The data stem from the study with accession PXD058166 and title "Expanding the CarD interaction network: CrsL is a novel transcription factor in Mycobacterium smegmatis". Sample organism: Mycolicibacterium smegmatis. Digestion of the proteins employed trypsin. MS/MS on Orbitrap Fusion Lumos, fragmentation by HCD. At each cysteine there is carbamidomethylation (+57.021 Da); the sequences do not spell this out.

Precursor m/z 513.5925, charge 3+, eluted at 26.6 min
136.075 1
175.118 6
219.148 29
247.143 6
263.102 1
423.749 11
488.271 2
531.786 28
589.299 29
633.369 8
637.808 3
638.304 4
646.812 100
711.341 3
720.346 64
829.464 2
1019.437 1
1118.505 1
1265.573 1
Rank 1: VFDDSEGRPVYVR, secure
Chemical formula: C68H103N19O22 | Mass error: +2.1 ppm | Matched intensity: 99% | Backbone bonds with an ion: 9 of 12 | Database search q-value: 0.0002 | Order not fixed by the main ion series: G7-R8, P9-Y11
Peak labels: imm Y = 136.075; y1 = 175.118; a2 = 219.148; b2 = 247.143; int FD = 263.102; y7(2+) = 423.749; y8(2+) = 488.271; y9(2+) = 531.786; y10(2+) = 589.299; y5 = 633.369; y11-18(2+) = 637.808; y11-17(2+) = 638.304; y11(2+) = 646.812; y12-18(2+) = 711.341; y12(2+) = 720.346; y7-17 = 829.464; b11 = 1265.573